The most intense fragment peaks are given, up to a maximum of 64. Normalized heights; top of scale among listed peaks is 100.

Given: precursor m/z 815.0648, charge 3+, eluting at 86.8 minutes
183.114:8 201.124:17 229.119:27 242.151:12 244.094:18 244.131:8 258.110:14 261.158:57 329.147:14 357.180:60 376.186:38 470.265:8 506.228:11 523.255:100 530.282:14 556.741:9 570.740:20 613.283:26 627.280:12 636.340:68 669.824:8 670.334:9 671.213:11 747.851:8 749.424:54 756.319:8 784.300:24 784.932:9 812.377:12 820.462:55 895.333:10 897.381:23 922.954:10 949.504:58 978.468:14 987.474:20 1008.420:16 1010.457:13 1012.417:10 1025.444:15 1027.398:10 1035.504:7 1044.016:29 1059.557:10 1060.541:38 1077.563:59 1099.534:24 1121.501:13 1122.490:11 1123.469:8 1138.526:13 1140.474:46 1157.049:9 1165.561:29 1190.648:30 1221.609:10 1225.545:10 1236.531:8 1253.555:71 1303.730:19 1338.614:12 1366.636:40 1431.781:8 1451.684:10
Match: IDQLEC(+58.01)DHQLIQEALIFDNK, near certain
Elemental formula: C106H167N27O37S; Theoretical neutral mass: 2442.1737 Da; Precursor error: -0.5 ppm; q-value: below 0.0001; Protein's organism: Mus musculus; Observed mass: 2442.173 Da; Residues whose order the peaks leave open: C6-D7, N19-K20
Peak assignments: y2 at 261.158; y3 at 376.186; y4 at 523.255; y5 at 636.340; y6 at 749.424; y7 at 820.462; y8 at 949.504; y9 at 1077.563; y10 at 1190.648; y11 at 1303.730; y12 at 1431.781; y13++ at 784.932; y15++ at 922.954; y16++ at 987.474; y17++ at 1044.016; y19++ at 1165.561; b2 at 229.119; b3 at 357.180; b4 at 470.265; b8 at 1012.417; b9 at 1140.474; b9++ at 570.740; b10 at 1253.555; b10++ at 627.280; b11 at 1366.636; b12++ at 747.851; b13++ at 812.377; y2-NH3 at 244.131; y4-NH3 at 506.228; y9-H2O at 1059.557; y9-NH3 at 1060.541; y9-H2O++ at 530.282; y16-H2O++ at 978.468; y17-NH3++ at 1035.504; y18-NH3++ at 1099.534; y19-NH3++ at 1157.049; b10-NH3 at 1236.531; a2 at 201.124; QL internal at 242.151; DQ internal at 244.094; QE internal at 258.110; QEA internal at 329.147

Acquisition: Species of origin: Mus musculus. Sorted naive CD4+ T cells lysed in RIPA, run into a stacking gel band, reduced, alkylated, trypsin digested; nanoLC (C18, 3 h gradient) on Orbitrap Fusion, HCD. Sample conditions: material: CD4+ T cells. enzyme=trypsin. Acquisition was done on Orbitrap Fusion.